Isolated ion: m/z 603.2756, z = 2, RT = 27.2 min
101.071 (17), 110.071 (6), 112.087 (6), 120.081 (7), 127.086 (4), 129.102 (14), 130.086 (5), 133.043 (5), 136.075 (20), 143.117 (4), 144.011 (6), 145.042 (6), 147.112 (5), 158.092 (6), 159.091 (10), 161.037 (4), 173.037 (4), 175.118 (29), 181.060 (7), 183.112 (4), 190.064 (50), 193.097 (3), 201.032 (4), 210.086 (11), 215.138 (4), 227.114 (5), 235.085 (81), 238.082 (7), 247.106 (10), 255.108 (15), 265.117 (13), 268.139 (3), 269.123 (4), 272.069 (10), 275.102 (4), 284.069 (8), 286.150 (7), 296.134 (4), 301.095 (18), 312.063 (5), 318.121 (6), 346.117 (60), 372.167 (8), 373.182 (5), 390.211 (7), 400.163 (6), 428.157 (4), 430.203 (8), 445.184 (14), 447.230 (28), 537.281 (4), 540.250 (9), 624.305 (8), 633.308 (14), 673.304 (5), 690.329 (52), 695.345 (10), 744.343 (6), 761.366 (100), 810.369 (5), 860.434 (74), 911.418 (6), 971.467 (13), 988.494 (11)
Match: [+57.0215]-C[+57.0215]QVAGWGSQR
Match confidence: 0.75
Could also be: something unlisted 0.25
Precursor neutral mass: 1204.537 Da
Ions assigned: imm Q 101.071; imm R-NH3 112.087; imm C(cam) 133.043; y1-NH3 158.092; imm W 159.091; y1 175.118; a1 190.064; y2-NH3 286.150; a2 318.121; b2 346.117; internal AGWG 372.167; y3-NH3 373.182; y3 390.211; b3-NH3 428.157; y4-NH3 430.203; b3 445.184; y4 447.230; y5 633.308; y6-NH3 673.304; y6 690.329; y7-NH3 744.343; y7 761.366; y8 860.434; y9-NH3 971.467; y9 988.494

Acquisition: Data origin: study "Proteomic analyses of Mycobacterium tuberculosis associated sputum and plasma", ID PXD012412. Species listed for the study: Mycobacterium tuberculosis and Homo sapiens. Sample details: extract: FASP tryptic digest. The digest was prepared with trypsin. Note that the data were acquired on Q Exactive with HCD fragmentation.